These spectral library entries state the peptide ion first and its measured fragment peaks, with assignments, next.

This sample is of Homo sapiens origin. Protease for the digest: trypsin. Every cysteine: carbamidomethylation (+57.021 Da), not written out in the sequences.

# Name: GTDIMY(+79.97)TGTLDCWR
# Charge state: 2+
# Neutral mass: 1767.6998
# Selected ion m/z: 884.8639
Product m/z|rel_int|Ion
377.385|42|
387.198|62|
425.202|64|
443.234|53|
490.237|205|a5
507.225|70|
518.228|54|b5
522.246|43|
558.259|35|
602.220|43|
603.187|44|int. DIMY(+79.97)
610.164|52|
629.090|54|
636.259|156|y4
687.230|45|
691.772|53|y10++
692.268|65|y10++ 13C
693.774|65|
704.238|48|
736.461|85|
741.313|79|
748.311|245|y11++
749.333|95|y5
749.354|61|
750.262|38|
750.347|107|
761.263|123|b6
761.288|71|
763.261|50|
763.755|75|
801.286|54|
825.933|61|
831.735|69|
832.384|34|y6-H2O
846.323|35|
850.394|104|y6
862.304|45|b7
863.315|69|
867.374|64|
889.399|48|y7-H2O
890.365|65|y7-NH3
907.406|455|y7
907.448|37|
908.450|40|
921.273|76|
927.352|71|
1002.362|51|b9-H2O
1008.459|213|y8
1009.459|395|
1010.176|47|
1020.378|73|b9
1020.457|52|
1115.442|53|b10-H2O
1116.507|43|
1133.453|87|b10
1144.932|42|
1178.140|51|
1234.488|35|
1251.498|107|y9
1251.541|34|
1252.484|85|
1382.552|91|y10
1750.696|372|
1768.714|999|p
END
Posterior probability: 0.99

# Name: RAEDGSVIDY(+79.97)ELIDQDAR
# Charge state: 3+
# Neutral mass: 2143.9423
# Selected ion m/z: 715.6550
Product m/z|rel_int|Ion
246.162|78|
302.135|68|
331.068|135|int. DY(+79.97)-CO
349.171|86|b7-H2O++
359.066|125|int. DY(+79.97)
361.189|65|y3
373.079|139|int. Y(+79.97)E
460.169|78|
472.230|51|b9++
474.152|71|
488.099|103|
488.112|197|
489.238|50|y4
490.242|165|
491.116|70|
498.213|74|
536.752|50|
554.237|95|
560.332|59|
568.177|87|
583.179|61|
586.256|56|y5-H2O
587.239|52|y5-NH3
594.256|84|
597.244|68|
598.277|46|
598.302|68|
599.254|153|
604.271|865|y5
604.303|54|
614.253|253|
616.268|499|b6
644.773|56|
658.261|348|b11++
659.284|116|y10++
682.367|62|
683.242|65|
687.351|186|
717.355|999|y6
717.404|60|
748.352|63|
800.415|79|
811.374|65|
828.375|75|y14-H2O++
828.420|465|b8
829.440|590|
830.470|75|
831.430|155|
925.435|60|b9-H2O
942.484|136|
943.440|57|b9
943.459|63|
944.450|97|
959.475|54|y8
960.472|86|
960.536|65|
1186.451|50|
1290.531|49|
1315.518|88|b11
1316.521|154|
1317.645|54|
1384.753|59|
1428.598|115|b12
1801.562|56|
END
Posterior probability: 0.99